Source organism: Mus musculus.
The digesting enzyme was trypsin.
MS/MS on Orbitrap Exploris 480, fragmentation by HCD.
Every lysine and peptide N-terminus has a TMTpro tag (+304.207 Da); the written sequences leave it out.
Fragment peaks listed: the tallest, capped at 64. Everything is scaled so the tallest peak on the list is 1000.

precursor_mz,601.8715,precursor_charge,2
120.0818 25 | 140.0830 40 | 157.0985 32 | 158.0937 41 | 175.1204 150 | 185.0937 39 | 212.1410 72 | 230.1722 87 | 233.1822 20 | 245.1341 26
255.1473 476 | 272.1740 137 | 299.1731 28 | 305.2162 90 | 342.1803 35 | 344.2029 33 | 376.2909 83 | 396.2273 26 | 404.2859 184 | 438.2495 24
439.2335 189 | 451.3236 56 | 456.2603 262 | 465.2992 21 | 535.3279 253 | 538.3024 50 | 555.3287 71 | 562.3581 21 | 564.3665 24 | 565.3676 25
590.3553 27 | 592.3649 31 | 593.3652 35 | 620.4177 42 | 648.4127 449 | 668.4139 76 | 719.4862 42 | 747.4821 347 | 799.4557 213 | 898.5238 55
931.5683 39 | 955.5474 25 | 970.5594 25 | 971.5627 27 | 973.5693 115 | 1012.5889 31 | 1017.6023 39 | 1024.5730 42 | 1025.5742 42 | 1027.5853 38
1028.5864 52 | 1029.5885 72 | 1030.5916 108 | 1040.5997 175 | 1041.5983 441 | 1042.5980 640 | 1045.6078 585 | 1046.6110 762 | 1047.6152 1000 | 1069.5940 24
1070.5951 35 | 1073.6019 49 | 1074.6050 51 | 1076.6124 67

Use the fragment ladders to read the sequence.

A neutral mass of 1201.728 Da follows from the precursor at m/z 601.8715 with charge 2+.

y series, reading in from the C-terminus, initial value water plus a proton (19.018):
y1 175.1204: +156.1026 = R
y2 272.1740: +97.0536 = P
y4 456.2603: +184.0863 = a gap, perhaps P + S
y5 555.3287: +99.0684 = V
y6 668.4139: +113.0852 = L/I
y7 799.4557: +131.0418 = M
From the end of the y ladder to the whole peptide (MH+): 403.28 = V with the terminal +304.21

b ladder as read from the N-terminus, with a proton (1.007) as the base:
b1 404.2859: +403.2786 = V with the terminal +304.21
b2 535.3279: +131.0420 = M
b3 648.4127: +113.0848 = L/I
b4 747.4821: +99.0694 = V
b6 931.5683: +184.0862 = a gap, perhaps P + S
Spacing between the final b ion and MH+ minus water: 253.16 = a gap, perhaps P + R

Partial sequence: VMLV[184.0862]PR. Any L could be I.

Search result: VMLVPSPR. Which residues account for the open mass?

PS weighs 184.085, for the gap of 184.0862.
The whole peptide comes to 1201.718 Da, against 1201.728 measured.

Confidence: 0.99
Ions assigned: 175.1204 is y1; 272.1740 is y2; 456.2603 is y4; 555.3287 is y5; 668.4139 is y6; 799.4557 is y7; 404.2859 is b1; 535.3279 is b2; 648.4127 is b3; 747.4821 is b4; 931.5683 is b6; 158.0937 is y1-NH3; 255.1473 is y2-NH3; 342.1803 is y3-NH3; 438.2495 is y4-H2O; 439.2335 is y4-NH3; 538.3024 is y5-NH3; 376.2909 is a1; 620.4177 is a3; 719.4862 is a4; 344.2029 is MLV internal; 305.2162 is cleaved tag